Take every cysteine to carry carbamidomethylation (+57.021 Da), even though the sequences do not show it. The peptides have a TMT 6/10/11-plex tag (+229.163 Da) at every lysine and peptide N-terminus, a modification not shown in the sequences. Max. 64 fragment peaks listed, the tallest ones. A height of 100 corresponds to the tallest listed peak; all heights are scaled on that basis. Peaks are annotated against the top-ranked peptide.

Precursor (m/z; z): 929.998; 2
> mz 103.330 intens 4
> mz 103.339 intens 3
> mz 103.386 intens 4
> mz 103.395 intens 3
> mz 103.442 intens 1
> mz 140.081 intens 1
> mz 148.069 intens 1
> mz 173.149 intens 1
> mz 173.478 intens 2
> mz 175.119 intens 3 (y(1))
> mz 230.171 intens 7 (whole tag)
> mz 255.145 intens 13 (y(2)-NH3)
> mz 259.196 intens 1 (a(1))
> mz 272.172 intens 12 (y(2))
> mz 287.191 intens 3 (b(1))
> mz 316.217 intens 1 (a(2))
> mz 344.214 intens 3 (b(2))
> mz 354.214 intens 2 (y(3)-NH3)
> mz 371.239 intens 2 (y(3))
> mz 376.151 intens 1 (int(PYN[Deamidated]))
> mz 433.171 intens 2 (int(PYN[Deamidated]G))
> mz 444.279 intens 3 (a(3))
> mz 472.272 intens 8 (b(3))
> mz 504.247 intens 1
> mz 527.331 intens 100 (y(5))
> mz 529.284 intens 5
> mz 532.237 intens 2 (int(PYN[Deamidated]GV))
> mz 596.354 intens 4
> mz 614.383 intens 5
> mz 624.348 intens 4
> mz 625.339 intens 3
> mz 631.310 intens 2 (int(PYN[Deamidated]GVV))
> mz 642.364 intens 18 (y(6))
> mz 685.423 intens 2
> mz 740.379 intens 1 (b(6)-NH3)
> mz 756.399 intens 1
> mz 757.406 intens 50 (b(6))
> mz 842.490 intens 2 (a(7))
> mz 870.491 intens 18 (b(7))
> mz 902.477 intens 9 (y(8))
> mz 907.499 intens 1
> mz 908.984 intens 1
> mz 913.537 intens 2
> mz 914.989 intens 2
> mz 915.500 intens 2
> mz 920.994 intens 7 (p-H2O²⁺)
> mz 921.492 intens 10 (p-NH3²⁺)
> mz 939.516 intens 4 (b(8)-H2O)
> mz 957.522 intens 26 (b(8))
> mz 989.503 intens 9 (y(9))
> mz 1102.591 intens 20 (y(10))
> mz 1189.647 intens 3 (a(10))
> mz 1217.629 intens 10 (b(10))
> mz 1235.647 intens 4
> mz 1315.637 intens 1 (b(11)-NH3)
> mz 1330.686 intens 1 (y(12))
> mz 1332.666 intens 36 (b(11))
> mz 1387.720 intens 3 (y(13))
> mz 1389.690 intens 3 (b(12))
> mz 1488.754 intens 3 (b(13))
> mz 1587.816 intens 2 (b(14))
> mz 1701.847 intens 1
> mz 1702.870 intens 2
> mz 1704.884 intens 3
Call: GGQGLDISPYN[Deamidated]GVVPR
Assignment confidence: firm
Next best: none close
Modifications: deamidation on N11
Chemical formula: C79[13C]4H132N21[15N]O26
Monoisotopic mass: 1857.9788 Da
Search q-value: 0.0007
Neutral mass: 1857.981 Da

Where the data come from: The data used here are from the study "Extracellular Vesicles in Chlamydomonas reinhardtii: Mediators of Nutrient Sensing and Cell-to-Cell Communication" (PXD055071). Taxonomy: Chlamydomonas reinhardtii. Recorded for this sample: material: extracellular vesicles from culture medium. The protease here was trypsin. Mass spectrometer: Orbitrap Fusion. Fragmentation method: HCD.